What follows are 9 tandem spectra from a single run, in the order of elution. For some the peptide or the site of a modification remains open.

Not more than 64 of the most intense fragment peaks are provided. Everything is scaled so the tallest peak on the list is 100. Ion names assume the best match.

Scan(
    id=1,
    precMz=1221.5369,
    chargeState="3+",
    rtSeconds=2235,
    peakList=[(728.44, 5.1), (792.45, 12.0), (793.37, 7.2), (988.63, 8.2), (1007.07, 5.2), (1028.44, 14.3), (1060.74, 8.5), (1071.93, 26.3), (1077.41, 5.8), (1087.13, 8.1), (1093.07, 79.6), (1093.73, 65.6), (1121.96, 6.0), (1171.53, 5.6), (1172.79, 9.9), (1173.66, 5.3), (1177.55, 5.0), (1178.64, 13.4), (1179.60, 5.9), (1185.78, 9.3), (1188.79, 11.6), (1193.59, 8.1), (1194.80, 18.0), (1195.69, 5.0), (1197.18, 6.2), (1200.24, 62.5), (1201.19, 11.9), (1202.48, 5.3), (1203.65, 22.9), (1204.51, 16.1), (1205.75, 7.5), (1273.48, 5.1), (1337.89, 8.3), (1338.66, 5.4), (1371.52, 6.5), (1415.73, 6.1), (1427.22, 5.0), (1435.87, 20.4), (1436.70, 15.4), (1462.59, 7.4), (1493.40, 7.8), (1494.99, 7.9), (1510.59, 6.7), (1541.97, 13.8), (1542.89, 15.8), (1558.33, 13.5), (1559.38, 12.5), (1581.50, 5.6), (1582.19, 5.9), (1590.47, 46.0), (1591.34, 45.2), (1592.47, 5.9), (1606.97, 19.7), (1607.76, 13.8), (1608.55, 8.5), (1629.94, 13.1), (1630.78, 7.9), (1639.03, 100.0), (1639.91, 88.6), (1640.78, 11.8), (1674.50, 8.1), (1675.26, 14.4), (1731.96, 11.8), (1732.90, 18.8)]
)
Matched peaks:
mz,ion
792.45,y8
1178.64,y11 +KEE
1337.89,y24(2+)
1493.40,y27(2+) +PVD
1541.97,y28(2+) +P
1590.47,y29(2+) +P
1060.74,y29(3+)
1639.03,y30(2+) +P
1093.07,y30(3+)
1674.50,y31(2+) +A
1731.96,y32(2+) +D
988.63,b10
1188.79,b12 +AE
1172.79,b33(3+)
1171.53,b12-NH3
1028.44,y28(3+) or y18-H2O(2+)
1435.87,b26(2+) or y26-H2O(2+)
1629.94,b30(2+) or y30-H2O(2+)
1179.60,y11+i
Top hit: AKDAPPPPVDAEAAEEEDDEYEDKEEPSGM[+15.9949]GSIK as its M+1 isotope
Probability correct: 0.90

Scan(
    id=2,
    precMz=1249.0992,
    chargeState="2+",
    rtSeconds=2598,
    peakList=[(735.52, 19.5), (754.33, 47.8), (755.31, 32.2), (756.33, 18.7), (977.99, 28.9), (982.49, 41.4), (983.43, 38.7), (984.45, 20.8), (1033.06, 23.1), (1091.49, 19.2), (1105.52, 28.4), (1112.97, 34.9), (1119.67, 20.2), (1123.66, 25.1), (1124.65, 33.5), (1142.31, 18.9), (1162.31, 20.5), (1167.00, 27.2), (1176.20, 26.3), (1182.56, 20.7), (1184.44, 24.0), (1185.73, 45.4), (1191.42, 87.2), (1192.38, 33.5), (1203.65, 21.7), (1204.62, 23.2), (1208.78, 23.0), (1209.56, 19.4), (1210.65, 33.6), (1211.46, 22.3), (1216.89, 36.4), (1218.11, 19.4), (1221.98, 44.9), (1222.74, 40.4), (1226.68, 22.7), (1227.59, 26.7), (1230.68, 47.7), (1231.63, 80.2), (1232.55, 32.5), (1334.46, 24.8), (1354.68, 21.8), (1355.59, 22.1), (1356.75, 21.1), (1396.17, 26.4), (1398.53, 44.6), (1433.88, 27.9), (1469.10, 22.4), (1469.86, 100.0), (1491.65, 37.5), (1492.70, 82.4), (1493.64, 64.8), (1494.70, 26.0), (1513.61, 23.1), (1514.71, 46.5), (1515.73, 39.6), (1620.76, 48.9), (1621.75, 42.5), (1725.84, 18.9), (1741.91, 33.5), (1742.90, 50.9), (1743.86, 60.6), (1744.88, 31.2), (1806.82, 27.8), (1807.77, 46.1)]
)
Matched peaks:
mz,ion
754.33,y7
982.49,y9 +LD
1226.68,y11 +Q[+0.9840]D
1355.59,y12 +E
1492.70,y13 +H
1620.76,y14 +K
1806.82,y16 +SV
1091.49,y19(2+) +VQF
1191.42,y21(2+) +TV
1514.71,b13
1742.90,b15 +LD
1123.66,b10-H2O
1124.65,b10-NH3
1725.84,b15-NH3
1356.75,y12+i
1493.64,y13+i
1515.73,b13+i
1621.75,y14+i
1743.86,b15+i
Top hit: DTVVQFSVKHEQ[+0.9840]DLDC[+57.0215]GGGYIK as its M+1 isotope
Probability correct: 0.65

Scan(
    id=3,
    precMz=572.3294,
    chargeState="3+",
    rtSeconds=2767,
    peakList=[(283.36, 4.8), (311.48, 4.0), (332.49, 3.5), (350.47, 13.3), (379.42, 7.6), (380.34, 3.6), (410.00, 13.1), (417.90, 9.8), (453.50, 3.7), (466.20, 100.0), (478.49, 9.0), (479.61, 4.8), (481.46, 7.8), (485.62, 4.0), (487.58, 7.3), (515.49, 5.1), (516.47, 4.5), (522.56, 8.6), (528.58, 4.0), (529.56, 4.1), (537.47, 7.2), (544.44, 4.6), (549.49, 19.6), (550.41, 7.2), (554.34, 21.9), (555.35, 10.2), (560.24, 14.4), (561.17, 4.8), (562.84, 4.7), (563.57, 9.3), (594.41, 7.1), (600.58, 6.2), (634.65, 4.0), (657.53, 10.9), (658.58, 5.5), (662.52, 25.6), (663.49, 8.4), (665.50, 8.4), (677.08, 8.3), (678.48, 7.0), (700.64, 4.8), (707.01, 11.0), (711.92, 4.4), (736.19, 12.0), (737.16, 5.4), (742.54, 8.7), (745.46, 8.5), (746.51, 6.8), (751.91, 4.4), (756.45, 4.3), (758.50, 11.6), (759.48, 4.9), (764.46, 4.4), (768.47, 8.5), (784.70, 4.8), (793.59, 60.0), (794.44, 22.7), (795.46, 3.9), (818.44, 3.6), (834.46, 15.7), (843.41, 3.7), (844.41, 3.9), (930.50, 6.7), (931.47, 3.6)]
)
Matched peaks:
mz,ion
657.53,y6
758.50,y7 +T
700.64,y14(2+)
736.19,y15(2+) +A
793.59,y16(2+) +D
756.45,b8
843.41,b9 +S
658.58,y6+i
759.48,y7+i
Top hit: KDAAEVAASLTGLALKR as its M+1 isotope
Probability correct: 0.90

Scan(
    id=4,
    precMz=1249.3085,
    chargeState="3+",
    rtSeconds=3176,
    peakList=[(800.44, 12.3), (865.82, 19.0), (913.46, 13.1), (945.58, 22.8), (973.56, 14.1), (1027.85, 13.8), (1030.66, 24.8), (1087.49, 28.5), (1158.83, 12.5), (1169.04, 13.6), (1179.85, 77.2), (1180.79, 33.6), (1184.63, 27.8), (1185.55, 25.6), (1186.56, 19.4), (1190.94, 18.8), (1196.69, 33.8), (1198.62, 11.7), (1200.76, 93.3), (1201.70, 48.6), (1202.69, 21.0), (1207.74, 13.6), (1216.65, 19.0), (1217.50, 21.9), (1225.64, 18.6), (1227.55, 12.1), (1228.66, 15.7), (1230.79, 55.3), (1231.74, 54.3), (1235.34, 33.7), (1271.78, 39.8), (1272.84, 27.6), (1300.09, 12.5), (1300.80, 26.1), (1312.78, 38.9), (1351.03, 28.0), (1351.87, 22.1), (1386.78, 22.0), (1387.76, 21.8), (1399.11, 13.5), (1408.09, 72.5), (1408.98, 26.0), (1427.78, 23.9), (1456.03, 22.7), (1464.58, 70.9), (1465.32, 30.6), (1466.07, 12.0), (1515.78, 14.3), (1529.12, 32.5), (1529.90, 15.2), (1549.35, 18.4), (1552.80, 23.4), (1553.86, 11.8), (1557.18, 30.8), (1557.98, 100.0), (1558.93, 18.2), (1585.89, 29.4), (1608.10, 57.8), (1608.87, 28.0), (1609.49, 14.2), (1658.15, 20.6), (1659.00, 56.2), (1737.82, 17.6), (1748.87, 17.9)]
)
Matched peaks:
mz,ion
800.44,y8
1200.76,y12
1271.78,y13 +A
1386.78,y14 +D
1515.78,y15 +E
1030.66,y20(2+)
1087.49,y21(2+) +L
1179.85,y23(2+) +GQ
1300.09,y25(2+) +LQ
1351.03,y26(2+) +T
1408.09,y27(2+) +N
1464.58,y28(2+) +L
1529.12,y29(2+) +E
1557.18,y30(2+) +G
1608.10,y31(2+) +T
1737.82,y34(2+) +GTT
1158.83,y34(3+)
1196.69,y35(3+) +L
1225.64,y36(3+) +S
1427.78,b15-NH3
1228.66,b24-H2O(2+)
1312.78,b26-H2O(2+)
913.46,b10-H2O or y18-H2O(2+)
1201.70,y12+i
1272.84,y13+i
Top hit: ASLGTTTGELNTLQGQLDTLSKEDAPTTTTTAAAPLR as its M+1 isotope
Probability correct: 0.55
Other possibilities: ASLGTTTGELN[+0.9840]TLQGQLDTLSKEDAPTTTTTAAAPLR (0.20); ASLGTTTGELNTLQGQ[+0.9840]LDTLSKEDAPTTTTTAAAPLR (0.15); ASLGTTTGELNTLQ[+0.9840]GQLDTLSKEDAPTTTTTAAAPLR (0.05)
Deamidation and a 13C precursor both add about 1 Da.

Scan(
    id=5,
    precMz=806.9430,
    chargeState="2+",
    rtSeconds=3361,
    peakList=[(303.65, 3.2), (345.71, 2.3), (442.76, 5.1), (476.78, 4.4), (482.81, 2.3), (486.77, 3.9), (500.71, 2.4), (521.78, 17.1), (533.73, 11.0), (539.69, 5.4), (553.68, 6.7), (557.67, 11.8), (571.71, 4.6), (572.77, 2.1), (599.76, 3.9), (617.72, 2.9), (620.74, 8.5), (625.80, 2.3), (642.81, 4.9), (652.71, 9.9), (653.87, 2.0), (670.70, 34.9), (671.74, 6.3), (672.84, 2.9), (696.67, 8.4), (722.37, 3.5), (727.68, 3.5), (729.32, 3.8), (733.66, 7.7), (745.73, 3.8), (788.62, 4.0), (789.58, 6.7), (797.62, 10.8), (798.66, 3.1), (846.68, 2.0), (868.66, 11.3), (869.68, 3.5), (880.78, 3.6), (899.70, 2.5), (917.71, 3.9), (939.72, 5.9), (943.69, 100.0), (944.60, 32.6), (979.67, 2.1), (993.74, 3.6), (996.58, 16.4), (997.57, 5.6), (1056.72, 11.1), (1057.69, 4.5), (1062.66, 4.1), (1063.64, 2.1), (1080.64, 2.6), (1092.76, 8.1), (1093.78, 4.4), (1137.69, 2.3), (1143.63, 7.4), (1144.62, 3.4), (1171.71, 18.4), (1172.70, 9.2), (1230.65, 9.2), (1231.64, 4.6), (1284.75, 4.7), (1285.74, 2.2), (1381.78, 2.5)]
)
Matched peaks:
mz,ion
620.74,y5
733.66,y6 +L
846.68,y7 +I
943.69,y8 +P
1056.72,y9 +I
1171.71,y10 +D
557.67,b6
670.70,b7 +I
880.78,b9 +PI
993.74,b10 +L
1092.76,b11 +V
539.69,b6-H2O
652.71,b7-H2O
653.87,b7-H2O+i
671.74,b7+i
944.60,y8+i
1057.69,y9+i
1093.78,b11+i
1172.70,y10+i
Top hit: AVSALDIPILVCDQR
Probability correct: 0.99

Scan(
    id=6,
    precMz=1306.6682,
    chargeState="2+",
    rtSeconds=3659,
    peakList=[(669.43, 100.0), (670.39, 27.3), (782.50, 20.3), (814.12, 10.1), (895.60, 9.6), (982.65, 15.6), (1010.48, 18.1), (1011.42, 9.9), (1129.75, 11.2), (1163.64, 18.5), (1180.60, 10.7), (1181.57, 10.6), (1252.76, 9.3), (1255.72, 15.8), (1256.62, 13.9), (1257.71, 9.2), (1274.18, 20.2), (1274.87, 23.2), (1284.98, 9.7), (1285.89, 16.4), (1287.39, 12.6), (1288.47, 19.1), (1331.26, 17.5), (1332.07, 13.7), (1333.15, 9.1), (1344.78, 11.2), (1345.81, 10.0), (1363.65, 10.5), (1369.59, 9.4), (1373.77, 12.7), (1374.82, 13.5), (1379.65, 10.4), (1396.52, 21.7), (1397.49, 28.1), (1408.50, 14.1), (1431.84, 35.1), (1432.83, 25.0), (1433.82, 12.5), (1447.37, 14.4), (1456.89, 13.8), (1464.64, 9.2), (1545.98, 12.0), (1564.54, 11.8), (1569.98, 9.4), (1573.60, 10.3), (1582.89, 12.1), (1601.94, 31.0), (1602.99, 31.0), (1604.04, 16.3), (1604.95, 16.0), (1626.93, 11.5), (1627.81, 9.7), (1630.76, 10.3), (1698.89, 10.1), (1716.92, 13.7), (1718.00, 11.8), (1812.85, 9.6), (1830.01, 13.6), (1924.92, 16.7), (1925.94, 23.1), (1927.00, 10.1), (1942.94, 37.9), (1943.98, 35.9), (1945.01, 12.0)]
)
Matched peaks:
mz,ion
669.43,y6
782.50,y7 +I
895.60,y8 +L
982.65,y9 +S
1129.75,y10 +F
1344.78,y12 +NT
1431.84,y13 +S
1601.94,y15 +GI
1716.92,y16 +D
1830.01,y17 +L
1010.48,b8
1180.60,b10 +GI
1942.94,b17
1363.65,b12-H2O
1464.64,b13-H2O
1812.85,b16-NH3
1924.92,b17-H2O
1925.94,b17-NH3
670.39,y6+i
1011.42,b8+i
1345.81,y12+i
1432.83,y13+i
1602.99,y15+i
1718.00,y16+i
1927.00,b17-NH3+i
1943.98,b17+i
Top hit: LPYTM[+15.9949]C[+57.0215]LDGISNTFSLIPQVLGR as its M+1 isotope
Probability correct: 0.90

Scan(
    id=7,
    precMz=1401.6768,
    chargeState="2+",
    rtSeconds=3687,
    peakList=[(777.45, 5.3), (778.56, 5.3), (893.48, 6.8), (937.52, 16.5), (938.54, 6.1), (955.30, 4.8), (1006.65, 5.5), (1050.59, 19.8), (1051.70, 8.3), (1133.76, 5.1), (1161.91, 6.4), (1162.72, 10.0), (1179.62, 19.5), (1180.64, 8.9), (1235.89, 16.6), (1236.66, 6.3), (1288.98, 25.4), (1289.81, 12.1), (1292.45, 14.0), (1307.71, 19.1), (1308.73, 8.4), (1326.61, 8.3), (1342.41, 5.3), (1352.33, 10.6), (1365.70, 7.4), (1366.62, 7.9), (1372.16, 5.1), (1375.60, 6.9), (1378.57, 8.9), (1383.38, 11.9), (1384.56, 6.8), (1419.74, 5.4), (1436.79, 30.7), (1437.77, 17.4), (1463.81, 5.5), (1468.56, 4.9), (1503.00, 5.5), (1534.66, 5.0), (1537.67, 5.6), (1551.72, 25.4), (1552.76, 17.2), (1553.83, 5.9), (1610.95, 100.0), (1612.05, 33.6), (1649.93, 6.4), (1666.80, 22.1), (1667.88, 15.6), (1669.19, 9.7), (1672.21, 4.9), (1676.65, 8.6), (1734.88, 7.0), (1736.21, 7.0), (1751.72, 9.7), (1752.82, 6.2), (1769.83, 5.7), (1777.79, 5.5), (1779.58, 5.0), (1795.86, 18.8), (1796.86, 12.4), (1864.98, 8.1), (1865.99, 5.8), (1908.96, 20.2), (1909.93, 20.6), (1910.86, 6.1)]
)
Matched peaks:
mz,ion
777.45,y6
937.52,y7 +C[+57.0215]
1050.59,y8 +L
1179.62,y9 +E
1307.71,y10 +K
1436.79,y11 +E
1551.72,y12 +D
1666.80,y13 +D
1795.86,y14 +E
1908.96,y15 +L
1133.76,y18(2+) +LED
1235.89,y20(2+) +FG
1292.45,y21(2+) +I
778.56,b7
893.48,b8 +D
1006.65,b9 +L
1365.70,b12 +EDD
1751.72,b15 +EKE
1864.98,b16 +L
1419.74,y11-NH3
1534.66,y12-NH3
1649.93,y13-NH3
1777.79,y14-H2O
1734.88,b15-NH3
938.54,y7+i
1051.70,y8+i
1180.64,y9+i
1308.73,y10+i
1366.62,b12+i
1437.77,y11+i
1552.76,y12+i
1667.88,y13+i
1752.82,b15+i
1796.86,y14+i
1865.99,b16+i
1909.93,y15+i
Top hit: AFIFGLEDLEDDEKELC[+57.0215]FNILDR as its M+1 isotope
Probability correct: 0.99

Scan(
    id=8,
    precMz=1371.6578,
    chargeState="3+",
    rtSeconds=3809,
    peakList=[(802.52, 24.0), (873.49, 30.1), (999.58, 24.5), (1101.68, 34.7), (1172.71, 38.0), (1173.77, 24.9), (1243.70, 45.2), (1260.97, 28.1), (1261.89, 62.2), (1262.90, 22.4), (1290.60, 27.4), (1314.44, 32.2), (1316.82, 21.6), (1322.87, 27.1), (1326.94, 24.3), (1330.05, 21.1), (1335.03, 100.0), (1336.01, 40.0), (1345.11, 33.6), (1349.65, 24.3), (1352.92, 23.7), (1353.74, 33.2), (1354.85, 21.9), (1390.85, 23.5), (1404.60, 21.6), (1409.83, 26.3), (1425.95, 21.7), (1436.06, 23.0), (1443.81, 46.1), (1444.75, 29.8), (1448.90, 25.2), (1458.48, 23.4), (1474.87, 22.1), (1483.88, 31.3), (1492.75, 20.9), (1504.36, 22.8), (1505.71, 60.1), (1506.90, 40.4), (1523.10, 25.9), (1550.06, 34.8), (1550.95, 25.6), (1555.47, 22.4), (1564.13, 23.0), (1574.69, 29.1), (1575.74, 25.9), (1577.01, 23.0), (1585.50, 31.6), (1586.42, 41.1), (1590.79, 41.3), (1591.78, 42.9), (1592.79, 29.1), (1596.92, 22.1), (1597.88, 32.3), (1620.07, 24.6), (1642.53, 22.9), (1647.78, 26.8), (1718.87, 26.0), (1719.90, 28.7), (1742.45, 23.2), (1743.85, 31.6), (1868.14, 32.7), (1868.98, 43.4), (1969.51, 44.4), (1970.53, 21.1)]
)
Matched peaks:
mz,ion
802.52,y7
873.49,y8 +A
1101.68,y10 +DL
1172.71,y11 +A
1390.85,y13 +FA
1260.97,y24(2+)
1335.03,y25(2+) +F
1550.06,y29(2+)
1585.50,y30(2+) +A
1314.44,b13
1443.81,b14 +E
1590.79,b15 +F
1647.78,b16 +G
1718.87,b17 +A
1620.07,b31(2+)
1868.14,b36-H2O(2+)
1243.70,y12 or b12
1425.95,b27-H2O(2+) or y27-H2O(2+)
1505.71,y14 or b29(2+)
1173.77,y11+i
1444.75,b14+i
1591.78,b15+i
1719.90,b17+i
Top hit: VC[+57.0215]SLAVQALADDAEFGADQSELDSLDFAADLAQDTVLAR as its M+2 isotope
Probability correct: 0.55
Other possibilities: VC[+57.0215]SLAVQALADDAEFGADQ[+0.9840]SELDSLDFAADLAQDTVLAR as its M+1 isotope (0.35)
Deamidation and a 13C precursor both add about 1 Da.

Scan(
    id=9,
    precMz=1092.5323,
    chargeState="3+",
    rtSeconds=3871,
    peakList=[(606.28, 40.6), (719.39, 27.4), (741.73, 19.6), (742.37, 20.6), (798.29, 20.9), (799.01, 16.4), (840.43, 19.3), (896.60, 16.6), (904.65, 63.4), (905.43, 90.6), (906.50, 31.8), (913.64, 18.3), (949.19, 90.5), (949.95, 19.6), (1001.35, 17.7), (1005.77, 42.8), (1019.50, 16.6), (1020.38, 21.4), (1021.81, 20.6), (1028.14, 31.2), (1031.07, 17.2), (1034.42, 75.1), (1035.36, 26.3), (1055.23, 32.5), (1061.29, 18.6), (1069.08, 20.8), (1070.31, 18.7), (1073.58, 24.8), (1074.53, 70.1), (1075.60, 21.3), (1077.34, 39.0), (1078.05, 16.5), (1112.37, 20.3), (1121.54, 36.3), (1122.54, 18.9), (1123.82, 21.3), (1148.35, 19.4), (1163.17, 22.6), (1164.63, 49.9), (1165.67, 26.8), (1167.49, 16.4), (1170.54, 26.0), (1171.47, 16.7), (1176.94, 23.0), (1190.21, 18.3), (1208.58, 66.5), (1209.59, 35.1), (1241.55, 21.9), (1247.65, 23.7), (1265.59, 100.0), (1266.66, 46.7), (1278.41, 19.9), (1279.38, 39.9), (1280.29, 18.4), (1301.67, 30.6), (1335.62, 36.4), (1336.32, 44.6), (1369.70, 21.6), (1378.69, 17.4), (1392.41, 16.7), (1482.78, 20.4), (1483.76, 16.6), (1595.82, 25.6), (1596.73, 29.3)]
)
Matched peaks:
mz,ion
606.28,y5
719.39,y6 +I
905.43,y7 +W
1034.42,y8 +E
1121.54,y9 +S
1208.58,y10 +S
1265.59,y11 +G
1378.69,y12 +L
1170.54,b9
1241.55,b10 +A
1369.70,b11 +Q
1482.78,b12 +L
1595.82,b13 +I
913.64,b15(2+) +TE
949.19,b16(2+) +A
1005.77,b17(2+) +L
1077.34,b19(2+) +GS
1335.62,b23(2+)
1392.41,b24(2+) +N
904.65,b15-H2O(2+)
906.50,y7+i
1035.36,y8+i
1122.54,y9+i
1171.47,b9+i
1209.59,y10+i
1266.66,y11+i
1483.76,b12+i
1596.73,b13+i
Top hit: WLAWC[+57.0215]NPELAQLITEALGSSEWINDTEK as its M+1 isotope
Probability correct: 0.98

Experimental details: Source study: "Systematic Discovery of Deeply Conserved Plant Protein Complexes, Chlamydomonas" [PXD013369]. Sample species: Chlamydomonas reinhardtii. Sample details: run type: fraction series; material: whole cells; fraction: 50. Proteolytic enzyme: trypsin. The spectra were recorded with CID fragmentation. Fragment m/z values are accurate only to about 0.5.